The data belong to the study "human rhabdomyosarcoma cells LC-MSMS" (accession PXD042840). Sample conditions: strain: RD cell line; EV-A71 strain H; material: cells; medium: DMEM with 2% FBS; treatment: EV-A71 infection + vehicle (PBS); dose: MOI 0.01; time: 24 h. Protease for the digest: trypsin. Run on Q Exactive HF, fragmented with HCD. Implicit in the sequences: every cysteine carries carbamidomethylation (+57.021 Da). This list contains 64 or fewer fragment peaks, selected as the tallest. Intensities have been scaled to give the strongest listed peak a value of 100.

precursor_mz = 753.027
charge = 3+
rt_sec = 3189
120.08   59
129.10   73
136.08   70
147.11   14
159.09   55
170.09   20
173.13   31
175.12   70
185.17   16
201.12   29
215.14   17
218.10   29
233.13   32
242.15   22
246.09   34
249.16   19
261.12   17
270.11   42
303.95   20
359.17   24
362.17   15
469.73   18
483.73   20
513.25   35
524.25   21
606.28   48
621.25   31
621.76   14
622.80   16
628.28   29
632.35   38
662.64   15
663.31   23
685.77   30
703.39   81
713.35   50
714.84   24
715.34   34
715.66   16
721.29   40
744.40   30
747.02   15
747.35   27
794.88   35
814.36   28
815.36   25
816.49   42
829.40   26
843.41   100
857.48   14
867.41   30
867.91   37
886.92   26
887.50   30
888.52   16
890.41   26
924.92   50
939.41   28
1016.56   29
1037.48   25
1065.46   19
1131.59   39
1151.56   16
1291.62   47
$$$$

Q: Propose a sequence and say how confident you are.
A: IGTHN(deam)GTFHCDEALACALLR
Posterior probability: 0.98

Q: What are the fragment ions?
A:
120.08 imm F
175.12 y1
483.73 b9++
524.25 b5
621.25 b11++
632.35 y5
662.64 y17+++
685.77 b12++
703.39 y6
714.84 y12++
721.29 b13++
747.02 prec-H2O+++
747.35 prec-NH3+++
867.41 y15++
867.91 y15++ isotope
887.50 y8
924.92 y16++
1016.56 y9
1131.59 y10
1291.62 y11